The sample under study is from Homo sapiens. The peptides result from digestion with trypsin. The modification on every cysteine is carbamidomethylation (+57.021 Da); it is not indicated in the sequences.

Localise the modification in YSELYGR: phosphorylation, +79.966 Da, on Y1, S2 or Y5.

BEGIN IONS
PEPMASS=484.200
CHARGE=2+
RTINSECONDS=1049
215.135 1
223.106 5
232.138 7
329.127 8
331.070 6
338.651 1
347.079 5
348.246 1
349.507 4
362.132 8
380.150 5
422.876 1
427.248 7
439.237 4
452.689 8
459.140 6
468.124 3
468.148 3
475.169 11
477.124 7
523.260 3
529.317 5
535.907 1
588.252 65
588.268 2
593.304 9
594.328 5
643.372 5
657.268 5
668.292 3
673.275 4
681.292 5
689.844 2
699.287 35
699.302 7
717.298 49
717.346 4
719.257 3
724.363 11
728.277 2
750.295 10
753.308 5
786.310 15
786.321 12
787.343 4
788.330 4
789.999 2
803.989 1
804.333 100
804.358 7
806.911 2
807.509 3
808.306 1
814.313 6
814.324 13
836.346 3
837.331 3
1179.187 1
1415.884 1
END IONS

There is a fit between y3 at 475.169, y4 at 588.252 and y5 at 717.298 and Y5, and none between y3 at 475.169, y4 at 588.252 and y5 at 717.298 and S2. The ion evidence from y4 at 588.252, y5 at 717.298 and y6 at 804.333 matches a modified Y5 and not a modification on Y1. site: Y5 | peptide: YSELY[Phospho]GR.

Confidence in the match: almost certain
Marked peaks: 804.333: y6, 588.252: y4, 717.298: y5, 699.287: y5-H2O, 786.321: y6-H2O, 475.169: y3, 362.132: b3-H2O, 232.138: y2, 380.150: b3, 223.106: a2